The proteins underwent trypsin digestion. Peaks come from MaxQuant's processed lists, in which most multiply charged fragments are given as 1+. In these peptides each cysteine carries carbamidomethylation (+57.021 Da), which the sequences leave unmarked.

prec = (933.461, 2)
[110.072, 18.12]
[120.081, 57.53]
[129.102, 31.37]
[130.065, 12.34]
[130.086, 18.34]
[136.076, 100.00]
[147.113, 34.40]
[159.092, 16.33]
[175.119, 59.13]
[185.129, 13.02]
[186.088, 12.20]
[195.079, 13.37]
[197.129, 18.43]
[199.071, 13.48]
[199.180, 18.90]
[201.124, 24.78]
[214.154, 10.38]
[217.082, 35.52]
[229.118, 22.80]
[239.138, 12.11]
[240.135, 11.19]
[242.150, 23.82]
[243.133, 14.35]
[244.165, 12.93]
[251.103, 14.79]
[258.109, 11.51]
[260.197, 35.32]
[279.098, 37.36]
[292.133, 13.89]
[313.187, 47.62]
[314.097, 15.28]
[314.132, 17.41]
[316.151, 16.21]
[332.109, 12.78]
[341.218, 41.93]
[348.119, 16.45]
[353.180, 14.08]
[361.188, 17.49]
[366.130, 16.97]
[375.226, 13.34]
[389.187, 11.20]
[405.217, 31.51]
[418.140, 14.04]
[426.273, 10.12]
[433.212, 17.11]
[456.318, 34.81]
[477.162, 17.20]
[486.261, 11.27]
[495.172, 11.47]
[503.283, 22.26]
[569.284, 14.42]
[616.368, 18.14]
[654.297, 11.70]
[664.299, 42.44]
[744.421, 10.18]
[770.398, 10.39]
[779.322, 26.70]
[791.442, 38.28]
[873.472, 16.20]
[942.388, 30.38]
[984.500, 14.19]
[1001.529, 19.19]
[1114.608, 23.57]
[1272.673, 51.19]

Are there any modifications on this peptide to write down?
The answer is no.

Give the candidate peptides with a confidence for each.
YDSEVSALQEQIQDLK [0.99]

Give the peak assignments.
y1-H2O at 129.102 | y1-NH3 at 130.086 | immonium Y at 136.076 | y1 at 147.113 | a2 at 251.103 | y2 at 260.197 | b2 at 279.098 | int. ALQ at 313.187 | int. DSE-H2O at 314.097 | int. SEV at 316.151 | int. DSE at 332.109 | b3-H2O at 348.119 | b3 at 366.130 | y3 at 375.226 | b4-H2O at 477.162 | y4-NH3 at 486.261 | b4 at 495.172 | y4 at 503.283 | y5 at 616.368 | y6 at 744.421 | y7 at 873.472 | y8-NH3 at 984.500 | y8 at 1001.529 | y9 at 1114.608 | y11 at 1272.673